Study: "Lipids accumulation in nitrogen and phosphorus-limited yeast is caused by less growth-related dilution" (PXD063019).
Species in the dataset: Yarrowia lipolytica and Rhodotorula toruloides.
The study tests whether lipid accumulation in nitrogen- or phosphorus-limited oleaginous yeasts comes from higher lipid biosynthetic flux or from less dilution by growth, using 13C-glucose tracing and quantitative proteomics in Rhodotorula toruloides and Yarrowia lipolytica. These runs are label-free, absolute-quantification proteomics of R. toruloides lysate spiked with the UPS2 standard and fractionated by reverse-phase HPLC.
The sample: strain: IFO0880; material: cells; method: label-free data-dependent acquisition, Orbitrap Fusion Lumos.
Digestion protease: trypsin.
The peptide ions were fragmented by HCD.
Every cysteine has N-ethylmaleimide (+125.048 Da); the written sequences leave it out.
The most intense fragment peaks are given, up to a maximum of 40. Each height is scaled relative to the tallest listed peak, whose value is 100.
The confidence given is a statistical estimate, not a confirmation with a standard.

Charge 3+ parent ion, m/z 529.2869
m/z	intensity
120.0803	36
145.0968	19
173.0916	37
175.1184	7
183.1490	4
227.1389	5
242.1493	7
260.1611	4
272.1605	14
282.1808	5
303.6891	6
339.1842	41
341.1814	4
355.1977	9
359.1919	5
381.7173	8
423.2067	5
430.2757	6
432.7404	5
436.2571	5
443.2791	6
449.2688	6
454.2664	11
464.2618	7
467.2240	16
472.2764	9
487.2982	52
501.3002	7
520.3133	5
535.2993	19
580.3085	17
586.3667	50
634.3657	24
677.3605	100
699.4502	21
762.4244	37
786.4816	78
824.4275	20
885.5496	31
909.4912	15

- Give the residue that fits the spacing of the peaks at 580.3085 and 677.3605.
  gap=97.0520; residue=proline (P); residue mass=97.0528

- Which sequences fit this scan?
  1. GVAHVAVQFPLYER | 0.99

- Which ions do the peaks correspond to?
  120.0803: immonium F | 175.1184: y1 | 339.1842: y5^2 | 381.7173: b8^2 | 464.2618: b5 | 467.2240: y3 | 535.2993: b6 | 580.3085: y4 | 634.3657: b7 | 677.3605: y5 | 762.4244: b8 | 824.4275: y6 | 909.4912: b9

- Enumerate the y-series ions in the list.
  y1, y3, y4, y5 and y6.

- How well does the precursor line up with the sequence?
  Calculation gives m/z 529.2877, hence an error of -1.5 ppm.

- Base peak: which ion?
  You are looking at y5 at m/z 677.3605, which corresponds to the last 5 residues (PLYER), charge 1+.

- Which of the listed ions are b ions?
  b5, b6, b7, b8 and b9.